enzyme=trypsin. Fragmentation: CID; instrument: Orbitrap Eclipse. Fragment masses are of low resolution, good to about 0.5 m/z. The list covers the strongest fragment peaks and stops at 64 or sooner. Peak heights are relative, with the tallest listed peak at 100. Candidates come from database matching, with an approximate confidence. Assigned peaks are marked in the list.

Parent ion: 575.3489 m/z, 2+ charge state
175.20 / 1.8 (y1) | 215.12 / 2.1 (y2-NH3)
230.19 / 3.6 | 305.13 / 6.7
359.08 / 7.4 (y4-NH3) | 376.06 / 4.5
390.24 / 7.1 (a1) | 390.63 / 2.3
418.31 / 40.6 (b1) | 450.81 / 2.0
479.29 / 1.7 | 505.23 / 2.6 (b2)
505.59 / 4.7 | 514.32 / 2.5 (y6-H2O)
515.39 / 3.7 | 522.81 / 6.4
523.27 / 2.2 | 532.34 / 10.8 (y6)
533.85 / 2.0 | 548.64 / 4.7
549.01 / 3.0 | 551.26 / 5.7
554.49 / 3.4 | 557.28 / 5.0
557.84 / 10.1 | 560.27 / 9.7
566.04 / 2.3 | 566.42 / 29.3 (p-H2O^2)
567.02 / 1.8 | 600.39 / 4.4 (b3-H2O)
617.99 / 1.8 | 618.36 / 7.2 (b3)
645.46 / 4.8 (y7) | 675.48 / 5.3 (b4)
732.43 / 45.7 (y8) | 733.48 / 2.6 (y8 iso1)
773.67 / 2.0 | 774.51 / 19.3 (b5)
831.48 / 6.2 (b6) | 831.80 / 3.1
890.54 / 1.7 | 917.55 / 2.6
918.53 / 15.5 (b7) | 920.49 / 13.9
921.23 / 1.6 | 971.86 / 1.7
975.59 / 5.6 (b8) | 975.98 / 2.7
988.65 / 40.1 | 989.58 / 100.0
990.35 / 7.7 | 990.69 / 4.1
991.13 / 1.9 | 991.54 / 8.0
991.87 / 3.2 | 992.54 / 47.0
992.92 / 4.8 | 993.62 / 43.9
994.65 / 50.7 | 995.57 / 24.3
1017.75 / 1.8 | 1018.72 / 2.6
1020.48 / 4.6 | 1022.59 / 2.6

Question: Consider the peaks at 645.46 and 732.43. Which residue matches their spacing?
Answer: gap=86.97; residue=serine (S); residue mass=87.03

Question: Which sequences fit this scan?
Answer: [TMTpro]-ISIGVGSGR
Match probability: 0.99
Competing matches: none

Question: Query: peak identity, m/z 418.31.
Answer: Ion: b1. m/z: 418.31. Corresponds to the first residue (I), charge 1+.

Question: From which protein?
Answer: Putative heat shock protein (KY5_7554, A0A291QLZ7), residues 130 to 138.

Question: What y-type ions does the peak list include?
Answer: y1, y6, y7 and y8.

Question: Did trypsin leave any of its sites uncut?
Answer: Count: 0.